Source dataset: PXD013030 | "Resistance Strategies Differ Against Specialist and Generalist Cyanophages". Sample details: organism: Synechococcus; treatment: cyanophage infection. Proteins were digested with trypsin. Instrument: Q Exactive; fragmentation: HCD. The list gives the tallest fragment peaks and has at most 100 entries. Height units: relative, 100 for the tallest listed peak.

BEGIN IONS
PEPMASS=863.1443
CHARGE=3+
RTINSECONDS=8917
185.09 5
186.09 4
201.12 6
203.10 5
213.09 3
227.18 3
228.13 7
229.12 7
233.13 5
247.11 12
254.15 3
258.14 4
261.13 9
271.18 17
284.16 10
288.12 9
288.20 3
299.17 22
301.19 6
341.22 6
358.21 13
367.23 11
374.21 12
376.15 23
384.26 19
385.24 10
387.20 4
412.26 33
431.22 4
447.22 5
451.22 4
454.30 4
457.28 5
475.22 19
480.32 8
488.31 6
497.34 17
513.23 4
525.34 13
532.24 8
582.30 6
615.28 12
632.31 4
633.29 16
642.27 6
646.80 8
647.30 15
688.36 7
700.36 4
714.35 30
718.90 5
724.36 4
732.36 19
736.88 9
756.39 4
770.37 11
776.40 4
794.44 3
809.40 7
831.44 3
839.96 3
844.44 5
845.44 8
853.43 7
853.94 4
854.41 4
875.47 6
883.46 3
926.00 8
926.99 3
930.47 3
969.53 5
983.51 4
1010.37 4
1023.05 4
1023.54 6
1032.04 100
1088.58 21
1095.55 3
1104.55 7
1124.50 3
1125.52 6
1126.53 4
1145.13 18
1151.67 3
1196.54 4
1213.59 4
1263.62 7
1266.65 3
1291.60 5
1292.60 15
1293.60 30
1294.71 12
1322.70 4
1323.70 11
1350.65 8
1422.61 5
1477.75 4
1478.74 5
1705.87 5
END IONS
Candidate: AGGILLPDTAKEKPQVGEVVQVGPGK (90%)
Chemical formula: C115H195N31O36 | Calculated mass: 2586.4381 Da | Explained intensity: 41% | Cleavages seen: 13 of 25 | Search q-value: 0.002 | Specificity: one end was not made by the enzyme | Order taken from the database: A1-G3, K11-K13, P14-V16, G17-Q21, P24-K26
Peak assignments: b3 at 186.09, int(GGI) at 228.13, int(VGP) at 254.15, a4 at 271.18, y3-NH3 at 284.16, int(DTA) at 288.12, b4 at 299.17, y3 at 301.19, int(GGIL) at 341.22, y4 at 358.21, a5 at 384.26, b5 at 412.26, y5 at 457.28, a6 at 497.34, b6 at 525.34, y16-NH3++ at 831.44, y16++ at 839.96, y17++ at 875.47, y18++ at 926.00, y10 at 969.53, y19++ at 983.51, y20-H2O++ at 1023.05, y20-NH3++ at 1023.54, y20++ at 1032.04, y21++ at 1088.58, y22++ at 1145.13, b13 at 1294.71